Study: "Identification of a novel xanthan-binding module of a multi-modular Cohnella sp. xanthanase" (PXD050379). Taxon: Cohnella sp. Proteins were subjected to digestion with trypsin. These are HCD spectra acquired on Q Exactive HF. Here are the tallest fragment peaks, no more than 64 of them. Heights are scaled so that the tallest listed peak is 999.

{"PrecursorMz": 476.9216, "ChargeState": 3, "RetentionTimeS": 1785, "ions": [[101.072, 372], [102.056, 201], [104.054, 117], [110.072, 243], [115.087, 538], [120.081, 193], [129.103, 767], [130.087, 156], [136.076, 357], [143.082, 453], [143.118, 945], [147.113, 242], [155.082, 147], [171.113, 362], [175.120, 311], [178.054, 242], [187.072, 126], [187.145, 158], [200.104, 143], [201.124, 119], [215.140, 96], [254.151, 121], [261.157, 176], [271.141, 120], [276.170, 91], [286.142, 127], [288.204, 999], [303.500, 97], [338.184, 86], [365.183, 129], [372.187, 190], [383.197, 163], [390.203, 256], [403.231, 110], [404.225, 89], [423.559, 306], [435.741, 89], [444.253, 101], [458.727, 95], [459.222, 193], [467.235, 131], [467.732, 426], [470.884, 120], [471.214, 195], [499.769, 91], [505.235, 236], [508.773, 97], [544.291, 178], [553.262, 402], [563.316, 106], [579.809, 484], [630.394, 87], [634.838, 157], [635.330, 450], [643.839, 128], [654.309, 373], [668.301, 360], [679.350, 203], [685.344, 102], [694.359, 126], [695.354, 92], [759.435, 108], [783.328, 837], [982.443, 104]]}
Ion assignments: 175.120 [y1 +R]; 288.204 [y2 +L]; 403.231 [y3 +D]; 630.394 [y5 +KV]; 759.435 [y6 +E]; 444.253 [y7^2 +Q]; 508.773 [y8^2 +E]; 544.291 [y9^2 +A]; 579.809 [y10^2 +A]; 643.839 [y11^2 +Q]; 143.082 [b2 +AA]; 271.141 [b3 +Q]; 435.741 [y7-NH3^2]; 499.769 [y8-H2O^2]; 634.838 [y11-H2O^2]; 635.330 [y11-NH3^2]; 115.087 [a2]; 101.072 [Q immonium]; 102.056 [E immonium]
Candidates:
1. AAQAAEQEKVDLR (confidence 0.99)
Formula: C59H101N19O22; Calculated mass: 1427.7369 Da; Error: +4.3 ppm; Explained intensity: 33%; Bonds covered: 10 of 12; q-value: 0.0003; Neutral mass: 1427.743 Da; Order not shown by the fragments: K9-V10